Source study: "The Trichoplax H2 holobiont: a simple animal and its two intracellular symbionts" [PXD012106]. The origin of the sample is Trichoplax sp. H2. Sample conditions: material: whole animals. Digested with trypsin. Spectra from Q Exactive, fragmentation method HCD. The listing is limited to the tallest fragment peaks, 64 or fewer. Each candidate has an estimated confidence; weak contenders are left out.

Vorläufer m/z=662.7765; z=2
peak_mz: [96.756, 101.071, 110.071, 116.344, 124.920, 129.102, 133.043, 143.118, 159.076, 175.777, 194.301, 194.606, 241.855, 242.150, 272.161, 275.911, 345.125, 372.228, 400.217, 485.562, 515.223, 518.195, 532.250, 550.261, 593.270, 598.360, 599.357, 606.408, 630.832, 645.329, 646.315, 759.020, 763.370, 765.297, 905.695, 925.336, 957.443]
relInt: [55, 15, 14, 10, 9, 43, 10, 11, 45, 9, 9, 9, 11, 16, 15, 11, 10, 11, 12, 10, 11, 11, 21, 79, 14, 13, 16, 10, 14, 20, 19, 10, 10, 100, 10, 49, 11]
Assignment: TGLQC(cam)PSC(cam)NC(cam)K
ID confidence: strong, 90%
Competing matches: -
Modifications: carbamidomethylation on C5, carbamidomethylation on C8 and carbamidomethylation on C10
Molecular formula: C50H85N17O19S3
Intensity explained: 41%
Cleavages seen: 4 of 10
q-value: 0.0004
Protein: RBR-type E3 ubiquitin transferase (TRIADDRAFT_52519, B3RJ02)
Location: 452-462
Measured neutral mass: 1323.538 Da
Annotated peaks:
immonium Q	101.07
y1-H2O+	129.10
immonium C(cam)	133.04
b2+	159.08
b3+	272.16
int(C(cam)PS)	345.13
b4+	400.22
y8-H2O++	518.20
y6+	765.30
y7+	925.34